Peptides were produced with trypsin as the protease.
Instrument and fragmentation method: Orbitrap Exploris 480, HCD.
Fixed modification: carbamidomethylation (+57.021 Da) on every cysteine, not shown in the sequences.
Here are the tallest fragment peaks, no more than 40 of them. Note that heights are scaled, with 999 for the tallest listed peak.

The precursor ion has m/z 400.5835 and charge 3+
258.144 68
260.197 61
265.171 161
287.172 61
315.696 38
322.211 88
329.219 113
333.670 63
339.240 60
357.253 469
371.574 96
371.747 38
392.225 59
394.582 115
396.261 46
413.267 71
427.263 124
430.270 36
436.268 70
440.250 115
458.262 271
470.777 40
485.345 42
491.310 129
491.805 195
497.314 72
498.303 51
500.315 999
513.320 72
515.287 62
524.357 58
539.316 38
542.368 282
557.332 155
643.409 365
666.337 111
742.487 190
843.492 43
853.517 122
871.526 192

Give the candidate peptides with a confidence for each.
SIKEVTGKPIK (confidence 99%)

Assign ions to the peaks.
y2 at 260.197; y3 at 357.253; y4 at 485.345; y5 at 542.368; y6 at 643.409; y6^2+ at 322.211; y7 at 742.487; y7^2+ at 371.747; y8 at 871.526; y8^2+ at 436.268; y9^2+ at 500.315; y10^3+ at 371.574; b3 at 329.219; b4 at 458.262; b5 at 557.332; b8 at 843.492; b9^2+ at 470.777; y3-H2O at 339.240; y8-H2O at 853.517; y8-H2O^2+ at 427.263; y9-H2O^2+ at 491.310; y9-NH3^2+ at 491.805; b4-H2O at 440.250; b5-H2O at 539.316; a4 at 430.270; parent-H2O^3+ at 394.582; internal-KE at 258.144; internal-TGK at 287.172; internal-GKPI at 396.261